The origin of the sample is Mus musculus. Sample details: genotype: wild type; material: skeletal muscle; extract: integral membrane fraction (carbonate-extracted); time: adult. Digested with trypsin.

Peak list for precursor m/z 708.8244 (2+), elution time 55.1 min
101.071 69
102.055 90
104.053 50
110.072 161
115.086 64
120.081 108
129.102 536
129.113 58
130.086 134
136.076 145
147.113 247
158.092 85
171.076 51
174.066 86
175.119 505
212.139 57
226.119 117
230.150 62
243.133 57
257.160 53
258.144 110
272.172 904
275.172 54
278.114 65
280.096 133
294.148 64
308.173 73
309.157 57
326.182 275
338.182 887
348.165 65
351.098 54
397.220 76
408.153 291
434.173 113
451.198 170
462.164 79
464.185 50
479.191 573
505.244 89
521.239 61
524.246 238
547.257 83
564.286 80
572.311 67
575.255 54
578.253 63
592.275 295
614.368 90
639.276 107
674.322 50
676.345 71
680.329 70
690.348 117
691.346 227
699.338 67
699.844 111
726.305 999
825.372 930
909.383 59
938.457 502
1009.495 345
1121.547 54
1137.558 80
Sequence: KC(+47.98)QALVSDADYR (0.90)
Modified residues: trioxidation on C2
Chemical formula: C57H93N17O23S
Bond coverage: 9 of 11
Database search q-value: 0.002
Taxon: Mus musculus
Precursor neutral mass: 1415.634 Da
Order not shown by the fragments: K1-C2, A9-D10
Fragment annotation:
101.071 69 immonium Q
102.055 90 ?
104.053 50 ?
110.072 161 ?
115.086 64 ?
120.081 108 ?
129.102 536 ?
129.113 58 immonium R
130.086 134 ?
136.076 145 immonium Y
147.113 247 ?
158.092 85 y1-NH3
171.076 51 ?
174.066 86 ?
175.119 505 y1
212.139 57 ?
226.119 117 ?
230.150 62 ?
243.133 57 ?
257.160 53 ?
258.144 110 ?
272.172 904 ?
275.172 54 ?
278.114 65 ?
280.096 133 b2
294.148 64 ?
308.173 73 ?
309.157 57 ?
326.182 275 ?
338.182 887 y2
348.165 65 ?
351.098 54 int(C(+47.98)QA)
397.220 76 ?
408.153 291 b3
434.173 113 ?
451.198 170 a4
462.164 79 b4-NH3
464.185 50 ?
479.191 573 b4
505.244 89 ?
521.239 61 ?
524.246 238 y4
547.257 83 ?
564.286 80 ?
572.311 67 ?
575.255 54 b5-NH3
578.253 63 ?
592.275 295 b5
614.368 90 ?
639.276 107 y5
674.322 50 b6-NH3
676.345 71 ?
680.329 70 ?
690.348 117 ?
691.346 227 b6
699.338 67 ?
699.844 111 ?
726.305 999 y6
825.372 930 y7
909.383 59 ?
938.457 502 y8
1009.495 345 y9
1121.547 54 ?
1137.558 80 y10